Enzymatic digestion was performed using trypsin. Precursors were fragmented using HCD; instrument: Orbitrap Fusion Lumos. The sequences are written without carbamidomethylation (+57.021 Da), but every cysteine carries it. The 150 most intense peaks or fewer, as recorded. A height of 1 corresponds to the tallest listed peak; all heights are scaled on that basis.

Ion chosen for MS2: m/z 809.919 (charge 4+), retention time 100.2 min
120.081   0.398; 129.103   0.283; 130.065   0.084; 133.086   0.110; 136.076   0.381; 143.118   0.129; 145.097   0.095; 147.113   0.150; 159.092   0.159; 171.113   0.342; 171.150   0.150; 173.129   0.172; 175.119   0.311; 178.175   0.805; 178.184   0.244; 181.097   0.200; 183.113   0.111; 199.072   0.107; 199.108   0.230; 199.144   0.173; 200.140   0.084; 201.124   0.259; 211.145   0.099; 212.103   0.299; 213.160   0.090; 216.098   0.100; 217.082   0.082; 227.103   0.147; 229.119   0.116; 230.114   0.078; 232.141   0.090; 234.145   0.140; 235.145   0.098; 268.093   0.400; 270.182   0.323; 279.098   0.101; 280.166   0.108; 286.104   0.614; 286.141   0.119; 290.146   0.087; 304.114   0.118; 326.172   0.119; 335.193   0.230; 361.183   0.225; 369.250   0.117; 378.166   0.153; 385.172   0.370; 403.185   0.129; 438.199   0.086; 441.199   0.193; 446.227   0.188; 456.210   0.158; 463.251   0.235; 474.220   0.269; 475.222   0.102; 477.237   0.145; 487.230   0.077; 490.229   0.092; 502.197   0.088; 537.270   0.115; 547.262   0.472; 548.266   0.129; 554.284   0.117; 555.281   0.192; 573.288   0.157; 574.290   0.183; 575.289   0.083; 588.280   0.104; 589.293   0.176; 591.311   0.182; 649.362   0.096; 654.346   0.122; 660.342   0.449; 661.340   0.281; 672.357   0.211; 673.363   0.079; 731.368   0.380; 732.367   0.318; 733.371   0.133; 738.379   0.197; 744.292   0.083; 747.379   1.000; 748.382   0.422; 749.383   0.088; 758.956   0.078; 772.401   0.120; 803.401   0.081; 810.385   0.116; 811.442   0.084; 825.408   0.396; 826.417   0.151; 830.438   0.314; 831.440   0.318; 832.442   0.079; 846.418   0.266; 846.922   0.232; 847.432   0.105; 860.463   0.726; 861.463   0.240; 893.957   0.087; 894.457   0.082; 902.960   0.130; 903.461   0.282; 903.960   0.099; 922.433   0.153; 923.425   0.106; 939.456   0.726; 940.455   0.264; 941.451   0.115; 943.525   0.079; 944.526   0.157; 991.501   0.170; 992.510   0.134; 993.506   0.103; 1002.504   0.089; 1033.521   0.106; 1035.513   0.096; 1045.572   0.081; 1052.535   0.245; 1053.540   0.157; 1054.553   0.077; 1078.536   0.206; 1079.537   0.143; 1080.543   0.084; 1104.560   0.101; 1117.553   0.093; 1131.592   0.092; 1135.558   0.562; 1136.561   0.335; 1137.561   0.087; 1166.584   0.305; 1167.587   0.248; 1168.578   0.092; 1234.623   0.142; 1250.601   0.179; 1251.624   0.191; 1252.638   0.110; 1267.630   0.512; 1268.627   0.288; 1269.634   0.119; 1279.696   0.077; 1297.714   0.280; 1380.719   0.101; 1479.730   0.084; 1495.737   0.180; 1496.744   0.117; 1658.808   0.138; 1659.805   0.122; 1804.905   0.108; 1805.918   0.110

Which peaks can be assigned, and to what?
175.119 -> y1, 290.146 -> y2, 361.183 -> y3, 181.097 -> y3^2+, 547.262 -> y4, 660.342 -> y5, 747.379 -> y6, 860.463 -> y7, 991.501 -> y8, 1078.536 -> y9, 1135.558 -> y10, 1234.623 -> y11, 199.108 -> b2, 588.280 -> b5, 772.401 -> b7, 846.418 -> b15^2+, 1804.905 -> b16, 902.960 -> b16^2+, 1117.553 -> y10-H2O, 893.957 -> b16-H2O^2+, 171.113 -> a2, 326.172 -> int. PEV, 441.199 -> int. PEVD, 487.230 -> int. PFNQ, 554.284 -> int. PEVDL, 120.081 -> imm(F), 136.076 -> imm(Y), 159.092 -> imm(W), 548.266 -> y4 isotope, 661.340 -> y5 isotope, 748.382 -> y6 isotope, 749.383 -> y6 2nd isotope, 846.922 -> b15^2+ isotope, 847.432 -> b15^2+ 2nd isotope, 861.463 -> y7 isotope, 894.457 -> b16-H2O^2+ isotope, 992.510 -> y8 isotope, 993.506 -> y8 2nd isotope, 1079.537 -> y9 isotope, 1080.543 -> y9 2nd isotope, 1136.561 -> y10 isotope, 1137.561 -> y10 2nd isotope, 1805.918 -> b16 isotope

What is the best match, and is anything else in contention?
TPFNQLASTKYPEVDLPTVGSMLSIWADR
P(correct): 0.99

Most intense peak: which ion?
m/z 747.379 corresponds to y6, i.e. the last 6 residues (SIWADR), charge 1+.

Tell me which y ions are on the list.
y1, y2, y3, y4, y5, y6, y7, y8, y9, y10 and y11.

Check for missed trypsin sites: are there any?
1; cleavage was missed after K10.